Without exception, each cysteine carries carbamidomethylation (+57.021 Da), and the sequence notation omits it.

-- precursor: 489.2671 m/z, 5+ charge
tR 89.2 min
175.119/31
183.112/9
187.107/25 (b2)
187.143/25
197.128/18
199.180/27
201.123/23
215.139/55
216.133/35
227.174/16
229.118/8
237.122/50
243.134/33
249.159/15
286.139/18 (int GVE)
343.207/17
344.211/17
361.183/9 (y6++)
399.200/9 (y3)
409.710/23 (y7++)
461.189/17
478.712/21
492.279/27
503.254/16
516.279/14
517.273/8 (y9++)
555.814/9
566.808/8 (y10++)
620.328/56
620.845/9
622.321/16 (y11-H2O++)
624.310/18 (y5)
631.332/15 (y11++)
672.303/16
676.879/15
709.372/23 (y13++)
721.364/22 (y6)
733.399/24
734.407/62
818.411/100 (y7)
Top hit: SVVSHSLTTLGVEVSKPPPQHDK
Posterior probability: 90%
Modifications: none
Monoisotopic mass: 2441.2914 Da
Precursor error: +3.1 ppm
Protein: Lamina-associated polypeptide 2, isoforms alpha/zeta (Tmpo, Q61033)
Organism: Mus musculus
Neutral mass: 2441.299 Da
Order taken from the database: S1-V2, V3-L10, G11-V12, S15-K16, P19-Q20, H21-K23

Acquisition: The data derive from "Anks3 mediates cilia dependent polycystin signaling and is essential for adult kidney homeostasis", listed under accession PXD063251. The sample originates from Mus musculus. Sample details: strain: Pkd1 flox/flox; Pax8rtTA; TetOCre; material: primary kidney cell culture; extract: anti-Anks3 immunoprecipitate, 75 kDa gel band. The proteins were cleaved with trypsin. Measured on Q Exactive Plus.